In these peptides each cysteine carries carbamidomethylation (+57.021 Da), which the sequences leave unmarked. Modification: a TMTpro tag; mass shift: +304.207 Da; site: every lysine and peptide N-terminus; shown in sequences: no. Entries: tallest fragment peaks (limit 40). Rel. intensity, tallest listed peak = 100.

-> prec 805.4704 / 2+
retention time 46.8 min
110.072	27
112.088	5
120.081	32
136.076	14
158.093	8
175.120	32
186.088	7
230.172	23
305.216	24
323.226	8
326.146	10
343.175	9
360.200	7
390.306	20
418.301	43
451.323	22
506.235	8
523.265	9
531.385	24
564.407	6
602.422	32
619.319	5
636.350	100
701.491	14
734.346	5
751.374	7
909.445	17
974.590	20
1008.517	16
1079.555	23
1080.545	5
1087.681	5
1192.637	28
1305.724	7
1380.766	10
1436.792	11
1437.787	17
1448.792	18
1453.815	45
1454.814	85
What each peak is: {"112.088": "imm(R-17)", "136.076": "imm(Y)", "158.093": "y1-17", "175.120": "y1", "186.088": "internal GQ", "305.216": "tag ion", "343.175": "y3-17", "360.200": "y3", "390.306": "a1", "418.301": "b1", "506.235": "y4-17", "523.265": "y4", "531.385": "b2", "602.422": "b3", "619.319": "y5-17", "636.350": "y5", "701.491": "b4", "734.346": "y6-17", "751.374": "y6", "909.445": "y8", "974.590": "b7", "1008.517": "y9", "1079.555": "y10", "1087.681": "b8", "1192.637": "y11"}
Sequence: LLAVGTDLYGQR (99%)
Theoretical neutral mass: 1608.9160 Da | Precursor error: +6.4 ppm | Explained intensity: 60% | Bonds covered: 9 of 11 | Species: Mus musculus | Order not fixed by the main ion series: G5-T6, G10-Q11

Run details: The biological material was derived from Mus musculus. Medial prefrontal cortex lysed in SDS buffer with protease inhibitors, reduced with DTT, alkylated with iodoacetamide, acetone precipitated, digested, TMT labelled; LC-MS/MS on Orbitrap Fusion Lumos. Sample details: material: medial prefrontal cortex. Enzyme: trypsin. The measurements were made on Orbitrap Fusion Lumos.